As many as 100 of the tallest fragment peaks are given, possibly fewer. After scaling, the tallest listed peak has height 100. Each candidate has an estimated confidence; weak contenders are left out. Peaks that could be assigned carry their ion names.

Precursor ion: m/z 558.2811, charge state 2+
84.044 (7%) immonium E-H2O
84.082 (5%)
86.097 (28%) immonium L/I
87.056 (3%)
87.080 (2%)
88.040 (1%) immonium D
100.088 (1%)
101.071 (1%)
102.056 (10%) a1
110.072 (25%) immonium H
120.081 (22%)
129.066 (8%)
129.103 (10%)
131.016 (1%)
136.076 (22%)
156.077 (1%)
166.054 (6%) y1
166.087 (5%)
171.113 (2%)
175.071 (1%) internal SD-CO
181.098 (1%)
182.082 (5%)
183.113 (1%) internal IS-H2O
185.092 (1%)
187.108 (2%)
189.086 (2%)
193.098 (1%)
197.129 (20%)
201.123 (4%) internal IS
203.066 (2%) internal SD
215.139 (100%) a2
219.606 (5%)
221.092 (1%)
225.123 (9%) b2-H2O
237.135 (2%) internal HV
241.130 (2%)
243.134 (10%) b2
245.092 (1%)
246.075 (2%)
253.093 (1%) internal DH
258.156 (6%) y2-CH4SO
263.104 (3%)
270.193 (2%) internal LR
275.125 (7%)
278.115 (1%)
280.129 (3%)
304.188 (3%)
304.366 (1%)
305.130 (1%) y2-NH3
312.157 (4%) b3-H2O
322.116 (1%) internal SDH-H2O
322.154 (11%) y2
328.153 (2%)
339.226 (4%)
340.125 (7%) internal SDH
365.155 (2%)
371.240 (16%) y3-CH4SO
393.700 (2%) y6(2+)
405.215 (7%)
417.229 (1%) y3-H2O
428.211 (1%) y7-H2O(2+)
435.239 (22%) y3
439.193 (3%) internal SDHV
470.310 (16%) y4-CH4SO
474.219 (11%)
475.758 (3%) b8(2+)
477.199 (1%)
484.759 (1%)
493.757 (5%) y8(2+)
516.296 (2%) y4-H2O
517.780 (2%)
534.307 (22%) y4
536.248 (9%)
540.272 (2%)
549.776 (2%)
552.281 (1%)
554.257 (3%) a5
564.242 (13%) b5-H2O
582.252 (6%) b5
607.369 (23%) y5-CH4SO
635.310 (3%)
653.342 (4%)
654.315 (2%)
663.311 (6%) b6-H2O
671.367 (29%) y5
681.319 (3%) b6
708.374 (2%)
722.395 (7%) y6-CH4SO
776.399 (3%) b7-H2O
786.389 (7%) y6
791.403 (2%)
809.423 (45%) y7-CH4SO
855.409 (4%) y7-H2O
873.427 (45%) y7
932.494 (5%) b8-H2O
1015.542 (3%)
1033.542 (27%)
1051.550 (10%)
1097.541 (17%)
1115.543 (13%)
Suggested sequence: EISDHVLRM(+15.99), secure
Modifications: oxidation on M9
Error: +3.2 ppm
Explained intensity: 66%
Backbone bonds with an ion: 8 of 8
From protein: DNA replication licensing factor MCM3 (MCM3, P25205)
Position in protein: 496-504
Taxon: Homo sapiens
Measured neutral mass: 1114.548 Da
Residues the ladder does not order: none

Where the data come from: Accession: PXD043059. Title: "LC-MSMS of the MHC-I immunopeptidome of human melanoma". organism=Homo sapiens. Recorded for this sample: extract: MHC class I immunoprecipitated peptides. The peptides were not produced by a protease digestion step. MS/MS acquired on orbitrap.